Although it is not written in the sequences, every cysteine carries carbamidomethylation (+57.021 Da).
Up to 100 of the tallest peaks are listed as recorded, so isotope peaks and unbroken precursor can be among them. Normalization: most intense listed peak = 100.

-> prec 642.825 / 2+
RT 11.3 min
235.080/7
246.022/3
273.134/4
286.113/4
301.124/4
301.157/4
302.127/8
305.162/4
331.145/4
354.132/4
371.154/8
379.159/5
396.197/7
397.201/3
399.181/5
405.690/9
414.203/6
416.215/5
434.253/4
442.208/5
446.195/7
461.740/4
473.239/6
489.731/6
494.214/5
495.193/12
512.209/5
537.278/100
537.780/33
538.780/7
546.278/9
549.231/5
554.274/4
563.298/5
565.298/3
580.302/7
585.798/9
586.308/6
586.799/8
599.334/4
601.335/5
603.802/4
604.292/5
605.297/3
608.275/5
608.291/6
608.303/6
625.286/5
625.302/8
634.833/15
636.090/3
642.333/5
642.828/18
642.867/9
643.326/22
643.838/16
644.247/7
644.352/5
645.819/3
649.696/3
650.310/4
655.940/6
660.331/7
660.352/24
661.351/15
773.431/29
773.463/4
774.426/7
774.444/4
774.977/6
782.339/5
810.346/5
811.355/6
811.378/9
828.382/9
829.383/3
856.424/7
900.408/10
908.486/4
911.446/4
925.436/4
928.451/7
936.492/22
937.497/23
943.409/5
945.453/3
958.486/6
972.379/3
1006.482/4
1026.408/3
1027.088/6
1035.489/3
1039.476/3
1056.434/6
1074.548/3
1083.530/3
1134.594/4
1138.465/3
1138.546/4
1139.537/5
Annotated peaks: 537.278 y9 2+, 537.780 y9 2+ 13C, 773.431 y7, 660.352 y6, 937.497 y8 13C, 643.326 precursor 2+ 13C, 936.492 y8, 642.828 precursor 2+, 661.351 y6 13C, 495.193 b4-NH3, 585.798 y10 2+, 546.278 y5-NH3, 625.302 b5, 494.214 b4-H2O, 563.298 y5, 608.275 b5-NH3, 434.253 y4, 1138.546 b10, 331.145 b3-H2O, 1039.476 b9
Putative peptide: NPHYLPETSVK, probability 99%
Mods: none | Monoisotopic mass: 1283.6510 Da | Explained intensity: 45% | Backbone bonds with an ion: 9 of 10 | Measured neutral mass: 1283.635 Da | Residues whose order the peaks leave open: T8-S9

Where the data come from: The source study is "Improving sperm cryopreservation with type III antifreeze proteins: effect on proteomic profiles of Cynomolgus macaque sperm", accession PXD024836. The study asks how antifreeze protein III (AFP III) protects cynomolgus macaque sperm during cryopreservation. Sperm proteomes of three groups were compared: fresh sperm, sperm frozen-thawed without AFP III, and sperm frozen-thawed with 0.1 µg/ml AFP III. Experimental condition: organism: Macaca fascicularis; material: sperm. Peptides were produced with trypsin as the protease. MS used: timsTOF Pro.